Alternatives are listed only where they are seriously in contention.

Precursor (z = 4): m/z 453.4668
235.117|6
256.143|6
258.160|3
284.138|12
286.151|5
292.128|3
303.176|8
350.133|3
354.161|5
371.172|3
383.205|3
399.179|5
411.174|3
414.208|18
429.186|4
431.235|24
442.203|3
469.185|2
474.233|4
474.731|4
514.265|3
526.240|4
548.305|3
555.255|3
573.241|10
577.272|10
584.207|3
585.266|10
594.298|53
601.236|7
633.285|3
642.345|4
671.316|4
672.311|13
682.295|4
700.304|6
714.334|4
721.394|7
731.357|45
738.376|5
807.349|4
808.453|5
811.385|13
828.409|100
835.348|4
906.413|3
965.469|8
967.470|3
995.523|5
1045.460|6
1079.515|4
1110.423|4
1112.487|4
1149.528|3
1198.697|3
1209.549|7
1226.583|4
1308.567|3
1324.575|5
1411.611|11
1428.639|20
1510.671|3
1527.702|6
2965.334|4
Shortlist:
1. PWVSDFNHPHYQAGR, firm, 99%
Modifications: none
Theoretical neutral mass: 1809.8336 Da
Matched intensity: 73%
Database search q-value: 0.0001
Neutral mass: 1809.838 Da
Residues the ladder does not order: P1-W2, S4-D5, A13-R15
Assigned peaks:
303.176 → y3
431.235 → y4
594.298 → y5
731.357 → y6
828.409 → y7
965.469 → y8
1079.515 → y9
1226.583 → y10
1428.639 → y12
1527.702 → y13
284.138 → b2
383.205 → b3
585.266 → b5
286.151 → y3-NH3
414.208 → y4-NH3
577.272 → y5-NH3
811.385 → y7-NH3
1209.549 → y10-NH3
1324.575 → y11-NH3
1411.611 → y12-NH3
1510.671 → y13-NH3
682.295 → b11-NH3 2+
256.143 → a2
235.117 → internal HP
292.128 → internal YQ
350.133 → internal SDF
399.179 → internal FNH
429.186 → internal HYQ
526.240 → internal PHYQ

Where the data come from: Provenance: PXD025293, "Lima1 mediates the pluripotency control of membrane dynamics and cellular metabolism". The sample comes from Mus musculus. The study examines the role of Lima1 in mouse embryos and pluripotent stem cells, including its control by the naive pluripotency circuit and its function in membrane blebbing and mitochondrial energetics. This proteomics dataset identifies potential Lima1 interactors by proximity-dependent biotinylation followed by enrichment of biotinylated peptides. Peptides were generated by digestion with trypsin. Instrument for these spectra: timsTOF Pro. Fragment peaks have been charge-reduced to 1+ wherever their charge could be determined.